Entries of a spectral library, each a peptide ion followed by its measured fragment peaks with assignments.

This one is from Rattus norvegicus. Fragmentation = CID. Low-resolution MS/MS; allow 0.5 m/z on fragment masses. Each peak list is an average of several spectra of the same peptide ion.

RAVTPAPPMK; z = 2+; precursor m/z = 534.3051
281.10 5
298.60 2
327.30 2
344.20 9
345.30 2
347.40 14 b7++
375.20 9 y3
382.20 2
384.30 2
396.00 16 b8++
398.60 3
410.50 2
428.20 7 b4
429.20 2 b4 isotope
449.30 3
452.50 3
454.30 11 y4-H2O
455.30 4
456.50 2
461.50 2
472.30 53 y4
473.30 13 y4 isotope
474.30 4
481.10 3
481.90 3
482.50 2
485.50 3
499.20 3
500.00 2
502.80 3
512.30 7
513.10 5
517.30 2
518.30 2
518.90 5
524.20 4
525.70 25
526.60 15
527.50 10
528.20 2
552.40 2
568.40 10 a6
569.40 4
579.40 2 b6-NH3
596.40 100 b6
597.40 33 b6 isotope
598.40 5
640.40 5 y6
641.30 2 y6 isotope
676.50 3
693.40 11 b7
694.40 5 b7 isotope
741.50 2
787.40 2
796.50 2
893.50 3
894.40 2
911.40 3
921.40 20 b9
922.40 11 b9 isotope
923.50 4
939.60 4
940.60 2
1008.50 2
Est. probability: 99%

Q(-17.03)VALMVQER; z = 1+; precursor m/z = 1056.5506
354.30 9
355.20 9
357.20 4
359.00 4
367.00 20
368.10 4
380.20 6
395.00 100 b4
396.10 14 b4 isotope
397.10 28
398.20 21
414.60 6
415.30 20
416.30 5
432.30 9
450.00 10
479.20 6
488.30 4
496.30 6
497.20 17
498.20 11
514.30 24
515.30 4
526.10 99 b5
527.10 20 b5 isotope
531.40 15 y4
532.30 5 y4 isotope
541.20 4
596.60 5
625.10 22 b6
626.30 5
627.30 4
628.40 6
640.20 5
645.30 15
646.40 5
662.20 16 y5
663.30 5 y5 isotope
710.60 4
711.30 5
758.40 13
775.50 18 y6
776.30 7
829.40 8
846.50 25 y7
847.40 7 y7 isotope
864.30 5
875.20 4
882.40 12 b8
883.30 8 b8 isotope
993.50 43
994.50 5
996.50 5
1010.40 6
1011.60 4
1012.60 7
1013.50 7
1014.40 16
1015.40 6
1020.40 5
1021.00 5
1038.50 80 parent-H2O
1039.40 74
1040.50 21
Est. probability: 99%

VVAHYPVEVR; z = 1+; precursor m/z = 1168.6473
372.30 9
379.40 5
382.30 5
407.20 10 b4
425.20 9
426.30 4
443.30 5
471.30 19
499.30 5
521.40 4
525.40 6
539.40 11
542.40 29 a5
543.30 7
552.40 5
570.30 100 b5
571.40 20 b5 isotope
582.40 10
588.40 4
599.30 22 y5
600.50 4
623.40 5
626.40 4
667.40 5
697.30 4
702.40 8
725.30 6
732.40 5
745.40 9 y6-NH3
762.50 16 y6
763.60 5 y6 isotope
766.50 11 b7
796.50 9
831.50 5
837.40 7
839.50 4
867.40 6
877.50 4
882.60 5
895.50 61 b8
896.60 19 b8 isotope
899.50 17 y7
900.60 5 y7 isotope
966.50 10 a9
967.60 3
970.60 11 y8
976.60 4
994.50 53 b9
995.60 20 b9 isotope
1011.80 7
1012.50 9
1090.50 7
1108.60 37
1109.70 15
1124.60 4
1133.70 10
1134.60 10
1135.50 4
1145.90 4
1148.80 6
1149.70 12
1150.70 44 parent-H2O
1151.70 35
1152.80 10
Est. probability: 99%